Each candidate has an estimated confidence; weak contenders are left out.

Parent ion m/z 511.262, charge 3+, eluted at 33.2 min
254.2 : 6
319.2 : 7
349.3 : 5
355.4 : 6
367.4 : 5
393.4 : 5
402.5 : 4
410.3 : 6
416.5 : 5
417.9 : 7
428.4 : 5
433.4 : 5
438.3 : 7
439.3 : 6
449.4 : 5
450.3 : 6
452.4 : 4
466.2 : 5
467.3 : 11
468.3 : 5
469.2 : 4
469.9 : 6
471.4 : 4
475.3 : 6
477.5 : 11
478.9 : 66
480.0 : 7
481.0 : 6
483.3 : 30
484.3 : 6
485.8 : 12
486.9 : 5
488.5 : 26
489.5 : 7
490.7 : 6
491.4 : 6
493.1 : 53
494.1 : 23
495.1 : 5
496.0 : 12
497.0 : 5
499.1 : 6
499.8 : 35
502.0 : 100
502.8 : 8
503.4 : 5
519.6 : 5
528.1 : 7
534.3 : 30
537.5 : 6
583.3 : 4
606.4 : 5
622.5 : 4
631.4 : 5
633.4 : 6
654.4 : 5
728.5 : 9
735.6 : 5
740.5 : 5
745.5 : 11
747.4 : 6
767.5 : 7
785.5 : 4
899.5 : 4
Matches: {"GNVKETVGNVTD[Carbamidomethyl]NK": "60%", "GNVKETVGNVTDNK[Carbamidomethyl]": "10%"}
Same sequence; the site is what is uncertain.
Measured neutral mass: 1530.764 Da
What each peak is for the leading candidate:
433.4 y(3)
534.3 y(4)
633.4 y(5)
747.4 y(6)
728.5 b(7)
785.5 b(8)
899.5 b(9)
499.8 b(10)²⁺

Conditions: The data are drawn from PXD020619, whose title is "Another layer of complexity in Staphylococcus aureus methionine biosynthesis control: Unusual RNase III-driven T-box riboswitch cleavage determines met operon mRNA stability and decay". Biological source: Staphylococcus aureus subsp. aureus str. Newman. Protein digestion was performed with trypsin. MS2 fragmentation method: CID. Fragment tolerance: 0.5 m/z.